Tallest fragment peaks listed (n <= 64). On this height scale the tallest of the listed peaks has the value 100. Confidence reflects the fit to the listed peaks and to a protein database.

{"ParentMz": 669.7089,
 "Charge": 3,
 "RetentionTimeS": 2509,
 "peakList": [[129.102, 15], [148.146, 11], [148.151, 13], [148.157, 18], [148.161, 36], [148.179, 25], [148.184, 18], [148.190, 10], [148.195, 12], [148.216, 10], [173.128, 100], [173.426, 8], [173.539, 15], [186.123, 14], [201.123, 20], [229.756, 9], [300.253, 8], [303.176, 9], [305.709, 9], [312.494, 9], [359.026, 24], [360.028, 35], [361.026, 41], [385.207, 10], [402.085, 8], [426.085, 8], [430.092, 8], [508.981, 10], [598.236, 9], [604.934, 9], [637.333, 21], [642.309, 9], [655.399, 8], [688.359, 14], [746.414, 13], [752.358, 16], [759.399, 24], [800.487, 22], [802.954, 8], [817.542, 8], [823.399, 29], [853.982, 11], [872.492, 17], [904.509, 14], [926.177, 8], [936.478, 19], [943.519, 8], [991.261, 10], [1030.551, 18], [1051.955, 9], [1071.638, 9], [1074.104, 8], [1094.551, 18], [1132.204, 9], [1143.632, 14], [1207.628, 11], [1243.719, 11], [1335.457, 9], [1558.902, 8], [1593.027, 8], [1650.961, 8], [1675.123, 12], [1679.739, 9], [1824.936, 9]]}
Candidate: SLTTLGKVISALADM[Oxidation]QSKK (0.99)
PTMs: oxidation on M15
Theoretical neutral mass: 2006.1082 Da
Intensity explained: 41%
Backbone bonds with an ion: 9 of 18
Measured neutral mass: 2006.105 Da
Order not shown by the fragments: S1-L2, G6-V8, S10-A11, M15-K19
Peak annotations: 173.128 -> a2, 823.399 -> y7, 759.399 -> y7-CH4SO, 800.487 -> b8, 637.333 -> y5, 201.123 -> b2, 936.478 -> y8, 1094.551 -> y10, 1030.551 -> y10-CH4SO, 752.358 -> y6, 129.102 -> y1-H2O, 1143.632 -> y11-CH4SO, 688.359 -> y6-CH4SO, 746.414 -> y14 2+, 1207.628 -> y11, 385.207 -> b4-H2O, 1071.638 -> b11, 802.954 -> y15 2+, 943.519 -> y9-CH4SO

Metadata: The biological source of the sample is Homo sapiens. Crosslinking mass spectrometry of purified recombinant human KIF1C-GFP to probe intramolecular autoinhibitory contacts between motor domain and stalk. KIF1C was crosslinked alone at physiological salt, alone at high salt, or together with the PTPN21 FERM domain, using BS3 or EDC crosslinkers. Recorded for this sample: material: purified recombinant KIF1C-GFP; treatment: none (KIF1C alone); salt: 150 mM NaCl. Protease for the digest: trypsin. Run on Orbitrap Fusion.